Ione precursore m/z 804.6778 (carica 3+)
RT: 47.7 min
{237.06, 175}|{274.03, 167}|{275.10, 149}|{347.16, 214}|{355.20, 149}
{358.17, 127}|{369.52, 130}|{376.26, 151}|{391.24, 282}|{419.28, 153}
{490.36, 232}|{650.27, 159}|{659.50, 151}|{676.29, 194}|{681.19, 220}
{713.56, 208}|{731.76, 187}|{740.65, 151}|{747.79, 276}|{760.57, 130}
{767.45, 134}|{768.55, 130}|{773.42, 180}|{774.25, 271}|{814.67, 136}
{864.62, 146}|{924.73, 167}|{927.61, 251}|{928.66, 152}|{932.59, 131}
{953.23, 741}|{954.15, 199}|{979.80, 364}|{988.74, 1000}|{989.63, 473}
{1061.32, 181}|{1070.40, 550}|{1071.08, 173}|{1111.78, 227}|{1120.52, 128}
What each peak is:
376.26	y(3)
676.29	y(5)
927.61	y(7)
774.25	y(12)²⁺
953.23	y(15)²⁺
988.74	y(16)²⁺
1070.40	y(17)²⁺
1120.52	y(18)²⁺
274.03	b(3)
767.45	b(7)
358.17	y(3)-H2O
773.42	y(6)-NH3
419.28	b(4)-H2O
650.27	b(6)-H2O
659.50	y(16)³⁺ or y(5)-NH3
1111.78	y(9) or y(18)-H2O²⁺
928.66	y(7) 13C
Best match: GDTYAC(+57.02)VVMHEALHNHYTQK, carrying a calcium ion in place of two protons (+37.947 Da) at an undetermined site - 90%

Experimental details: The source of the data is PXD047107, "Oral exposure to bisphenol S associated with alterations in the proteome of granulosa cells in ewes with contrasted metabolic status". Organism: Ovis aries. Conditions of this sample: strain: Ile-de-France; material: granulosa cells from preovulatory follicles; fraction: gel band 3. Peptides were generated by digestion with trypsin. The instrument used was LTQ Orbitrap Velos. MS2 resolution: low (0.5 m/z tolerance).